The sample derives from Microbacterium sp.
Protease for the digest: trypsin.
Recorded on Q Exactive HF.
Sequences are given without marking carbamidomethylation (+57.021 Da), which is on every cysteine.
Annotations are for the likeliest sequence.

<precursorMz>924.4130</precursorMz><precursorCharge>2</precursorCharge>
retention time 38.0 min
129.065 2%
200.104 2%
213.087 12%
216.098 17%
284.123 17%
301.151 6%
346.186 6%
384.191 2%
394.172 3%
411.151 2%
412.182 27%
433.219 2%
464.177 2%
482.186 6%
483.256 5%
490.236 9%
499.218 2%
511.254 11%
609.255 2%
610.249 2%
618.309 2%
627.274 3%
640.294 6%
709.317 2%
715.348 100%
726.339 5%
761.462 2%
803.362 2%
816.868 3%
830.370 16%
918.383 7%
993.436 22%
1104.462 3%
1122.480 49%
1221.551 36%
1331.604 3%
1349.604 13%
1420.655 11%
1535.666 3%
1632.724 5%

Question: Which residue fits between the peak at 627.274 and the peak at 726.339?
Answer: The gap amounts to 99.065; the matching residue is valine (V) at residue mass 99.068.

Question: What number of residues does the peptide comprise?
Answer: The peptide is 18 residues long.

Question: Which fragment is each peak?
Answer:
346.186	y4
433.219	y5
490.236	y6
715.348	y8
830.370	y9
993.436	y10
1122.480	y11
1221.551	y12
1349.604	y13
1420.655	y14
1535.666	y15
1632.724	y16
816.868	y16(2+)
216.098	b2
499.218	b5
627.274	b6
726.339	b7
1104.462	y11-H2O
1331.604	y13-H2O
411.151	b4-NH3
482.186	b5-NH3
609.255	b6-H2O
610.249	b6-NH3
709.317	b7-NH3
200.104	int. AQ
213.087	int. PD
284.123	int. PDA
412.182	int. PDAQ
511.254	int. PDAQV
640.294	int. PDAQVE

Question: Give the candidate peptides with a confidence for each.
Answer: TNPDAQVEYDPQGSGGGR
Est. probability: 99%